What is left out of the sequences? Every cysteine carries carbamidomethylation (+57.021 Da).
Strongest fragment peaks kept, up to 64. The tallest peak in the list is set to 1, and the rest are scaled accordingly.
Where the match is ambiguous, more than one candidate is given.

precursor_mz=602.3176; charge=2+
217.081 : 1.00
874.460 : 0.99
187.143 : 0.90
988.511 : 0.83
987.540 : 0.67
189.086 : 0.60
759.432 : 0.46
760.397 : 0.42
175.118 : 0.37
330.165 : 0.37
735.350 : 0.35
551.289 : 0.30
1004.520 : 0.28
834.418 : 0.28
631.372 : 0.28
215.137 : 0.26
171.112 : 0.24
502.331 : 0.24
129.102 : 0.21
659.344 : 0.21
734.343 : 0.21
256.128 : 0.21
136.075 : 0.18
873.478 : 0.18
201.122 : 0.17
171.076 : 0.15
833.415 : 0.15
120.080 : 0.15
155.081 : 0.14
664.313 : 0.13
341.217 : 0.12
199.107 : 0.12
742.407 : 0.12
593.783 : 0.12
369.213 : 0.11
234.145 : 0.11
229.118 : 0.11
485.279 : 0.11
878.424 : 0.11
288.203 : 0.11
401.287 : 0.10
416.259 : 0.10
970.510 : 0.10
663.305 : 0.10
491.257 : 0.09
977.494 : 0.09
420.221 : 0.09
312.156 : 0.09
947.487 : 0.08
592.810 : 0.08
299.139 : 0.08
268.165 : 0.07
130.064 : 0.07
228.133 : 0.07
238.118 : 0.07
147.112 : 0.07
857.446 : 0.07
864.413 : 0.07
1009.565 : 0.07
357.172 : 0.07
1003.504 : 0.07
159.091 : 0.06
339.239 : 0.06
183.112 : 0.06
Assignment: SELDQETLLR (prob. 0.90)
Molecular formula: C50H86N14O20 | Precursor error: +5.3 ppm | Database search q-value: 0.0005 | Source protein: Intermediate filament protein ifa-3 (ifa-3, Q21065) | Order not fixed by the main ion series: S1-E2
Assigned peaks: 217.081: b2; 874.460: y7; 187.143: int TL-CO; 987.540: y8; 189.086: a2; 759.432: y6; 175.118: y1; 330.165: b3; 631.372: y5; 215.137: int TL; 502.331: y4; 201.122: int LD-CO; 742.407: y6-NH3; 229.118: int LD; 288.203: y2; 401.287: y3; 970.510: y8-NH3; 312.156: b3-H2O; 357.172: int LDQ

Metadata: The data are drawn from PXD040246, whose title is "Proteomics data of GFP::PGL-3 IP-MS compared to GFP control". Derived from Caenorhabditis elegans. Experimental condition: material: embryos; treatment: heat stress (26 °C); extract: GFP-Trap immunoprecipitation. The digestion used trypsin. Mass spectrometer Orbitrap Exploris 480, fragmentation HCD.